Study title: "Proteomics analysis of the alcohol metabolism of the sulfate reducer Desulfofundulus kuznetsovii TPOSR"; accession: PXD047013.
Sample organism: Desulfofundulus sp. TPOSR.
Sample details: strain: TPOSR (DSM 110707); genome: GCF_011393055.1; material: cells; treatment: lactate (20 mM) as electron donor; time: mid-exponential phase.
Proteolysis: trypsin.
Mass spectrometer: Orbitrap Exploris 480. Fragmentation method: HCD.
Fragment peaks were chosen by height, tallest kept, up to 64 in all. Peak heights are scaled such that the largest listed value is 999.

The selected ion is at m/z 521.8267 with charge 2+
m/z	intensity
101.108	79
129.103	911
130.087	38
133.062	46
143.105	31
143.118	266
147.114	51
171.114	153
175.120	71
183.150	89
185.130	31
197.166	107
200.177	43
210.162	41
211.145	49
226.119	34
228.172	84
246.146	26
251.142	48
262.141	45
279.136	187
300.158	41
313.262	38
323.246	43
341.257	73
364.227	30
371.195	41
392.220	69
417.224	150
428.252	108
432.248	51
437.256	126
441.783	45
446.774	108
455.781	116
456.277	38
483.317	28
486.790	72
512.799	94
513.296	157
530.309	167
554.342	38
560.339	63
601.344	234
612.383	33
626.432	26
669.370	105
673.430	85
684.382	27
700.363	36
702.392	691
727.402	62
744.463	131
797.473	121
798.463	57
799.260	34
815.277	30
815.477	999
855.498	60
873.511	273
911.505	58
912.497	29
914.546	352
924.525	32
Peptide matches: {"KVITAIGGQR": 0.99}
Elemental formula: C45H83N15O13 | Theoretical neutral mass: 1041.6295 Da | Matched intensity: 49% | Backbone bonds with an ion: 7 of 9 | Observed mass: 1041.639 Da | Residues whose order the peaks leave open: G7-Q9
Marked peaks: 101.108 a1; 143.118 IG-CO internal; 171.114 IG internal; 175.120 y1; 185.130 AI internal; 200.177 a2; 210.162 b2-H2O; 211.145 b2-NH3; 228.172 b2; 313.262 a3; 323.246 b3-H2O; 341.257 b3; 417.224 y4; 530.309 y5; 601.344 y6; 626.432 b6; 684.382 y7-H2O; 702.392 y7; 797.473 y8-H2O; 815.477 y8; 914.546 y9